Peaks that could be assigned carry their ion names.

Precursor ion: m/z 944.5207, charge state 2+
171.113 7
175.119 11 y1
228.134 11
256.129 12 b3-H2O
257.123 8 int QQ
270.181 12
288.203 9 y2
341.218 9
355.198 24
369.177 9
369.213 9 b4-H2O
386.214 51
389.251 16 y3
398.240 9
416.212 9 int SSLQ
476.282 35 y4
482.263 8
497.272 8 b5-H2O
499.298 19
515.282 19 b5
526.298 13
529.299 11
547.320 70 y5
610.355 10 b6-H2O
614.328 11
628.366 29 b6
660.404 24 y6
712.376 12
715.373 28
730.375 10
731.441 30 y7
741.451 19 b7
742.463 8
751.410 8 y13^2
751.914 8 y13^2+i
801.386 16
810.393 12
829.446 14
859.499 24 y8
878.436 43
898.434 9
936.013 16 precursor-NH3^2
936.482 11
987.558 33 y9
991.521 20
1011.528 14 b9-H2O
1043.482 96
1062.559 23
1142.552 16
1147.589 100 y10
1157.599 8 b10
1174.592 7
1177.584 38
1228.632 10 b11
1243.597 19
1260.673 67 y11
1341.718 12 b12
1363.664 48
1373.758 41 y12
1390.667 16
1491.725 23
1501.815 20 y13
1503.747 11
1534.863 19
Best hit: VSSLQLLC(+57.02)QQAIASTLR
Posterior probability: 0.99
Modifications: carbamidomethylation on C8 | Error: +1.1 ppm | Intensity explained: 50% | Bonds covered: 13 of 16 | Observed mass: 1887.027 Da | Order not fixed by the main ion series: V1-L4

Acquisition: Conditions of this sample: run type: standard. How were the ions fragmented? By HCD. Sample: chemically synthesised peptides.